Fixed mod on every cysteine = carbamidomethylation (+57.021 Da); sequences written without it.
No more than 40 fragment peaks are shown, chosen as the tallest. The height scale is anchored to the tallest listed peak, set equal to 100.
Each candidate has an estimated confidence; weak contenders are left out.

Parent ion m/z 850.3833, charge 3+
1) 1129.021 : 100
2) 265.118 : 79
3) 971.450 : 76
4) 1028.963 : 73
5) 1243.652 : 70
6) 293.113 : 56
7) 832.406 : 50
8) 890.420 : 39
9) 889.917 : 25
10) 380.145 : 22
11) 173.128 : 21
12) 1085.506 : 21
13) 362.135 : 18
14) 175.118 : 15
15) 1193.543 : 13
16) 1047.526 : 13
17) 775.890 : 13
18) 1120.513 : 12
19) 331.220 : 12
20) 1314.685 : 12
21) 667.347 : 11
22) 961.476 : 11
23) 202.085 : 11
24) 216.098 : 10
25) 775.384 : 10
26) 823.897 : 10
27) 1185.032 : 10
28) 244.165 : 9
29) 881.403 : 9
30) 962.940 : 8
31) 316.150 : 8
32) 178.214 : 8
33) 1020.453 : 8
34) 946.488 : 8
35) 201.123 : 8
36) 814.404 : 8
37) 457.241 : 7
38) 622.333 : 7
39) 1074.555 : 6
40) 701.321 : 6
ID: YESLDYDNSENQLFLEEERR (confident, 99%)
PTMs: none
Elemental formula: C109H161N29O42
Calculated monoisotopic mass: 2548.1354 Da
Error: -2.9 ppm
Matched intensity: 83%
Cleavages seen: 11 of 19
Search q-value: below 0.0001
Organism: Homo sapiens
Peak identities: 175.118 -> y1 | 331.220 -> y2 | 667.347 -> y10^2+ | 775.384 -> y12^2+ | 832.406 -> y13^2+ | 889.917 -> y14^2+ | 971.450 -> y15^2+ | 1028.963 -> y16^2+ | 1085.506 -> y17^2+ | 1129.021 -> y18^2+ | 1193.543 -> y19^2+ | 293.113 -> b2 | 380.145 -> b3 | 701.321 -> y5-17 | 814.404 -> y6-17 | 961.476 -> y7-17 | 1074.555 -> y8-17 | 823.897 -> y13-17^2+ | 881.403 -> y14-17^2+ | 962.940 -> y15-17^2+ | 1020.453 -> y16-17^2+ | 1120.513 -> y18-17^2+ | 1185.032 -> y19-17^2+ | 362.135 -> b3-18 | 265.118 -> a2 | 173.128 -> internal-SL-28 | 201.123 -> internal-SL | 316.150 -> internal-SLD | 775.890 -> y12^2+ iso1 | 890.420 -> y14^2+ iso1

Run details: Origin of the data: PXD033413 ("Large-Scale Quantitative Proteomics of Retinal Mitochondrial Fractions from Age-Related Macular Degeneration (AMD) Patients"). The analysed material came from Homo sapiens. Conditions of this sample: material: retinal pigment epithelium, organelle-enriched fraction; clinical group: early AMD (Minnesota Grading System stage 2). Protease used: trypsin. MS used: Orbitrap Fusion Lumos.